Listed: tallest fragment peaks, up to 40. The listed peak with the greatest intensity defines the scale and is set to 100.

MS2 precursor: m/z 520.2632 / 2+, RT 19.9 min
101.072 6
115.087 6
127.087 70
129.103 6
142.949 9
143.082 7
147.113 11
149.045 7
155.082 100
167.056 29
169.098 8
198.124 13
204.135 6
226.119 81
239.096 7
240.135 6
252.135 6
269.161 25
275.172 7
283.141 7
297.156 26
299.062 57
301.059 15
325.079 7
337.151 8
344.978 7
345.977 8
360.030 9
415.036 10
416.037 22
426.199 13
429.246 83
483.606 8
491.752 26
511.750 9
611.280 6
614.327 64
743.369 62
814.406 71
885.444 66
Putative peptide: GPAAEGQPGQK, 99%
Formula: C43H70N14O16
Calculated mass: 1038.5094 Da
Error: +2.3 ppm
Bond coverage: 8 of 10
Protein match: Eukaryotic translation initiation factor 4 gamma 2 (EIF4G2, P78344)
Location: 148-158
Protein's organism: Homo sapiens
Annotated peaks: 101.072 immonium Q; 115.087 internal AA-CO; 127.087 a2; 129.103 y1-H2O; 143.082 internal AA; 147.113 y1; 155.082 b2; 169.098 internal PA; 198.124 a3; 226.119 b3; 240.135 internal PAA; 269.161 a4; 275.172 y2; 283.141 internal GQP; 297.156 b4; 426.199 b5; 429.246 y4; 491.752 y10(2+); 511.750 prec-NH3(2+); 611.280 b7; 614.327 y6; 743.369 y7; 814.406 y8; 885.444 y9

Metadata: Material from Homo sapiens was analysed. Conditions of this sample: material: cells; strain: 143B.TK- and its rho0 derivative (mixed); method: SILAC labelling, Q Exactive; silac mix: rho0 cells versus parental 143B.TK- cells. For these spectra the fragmentation method was HCD.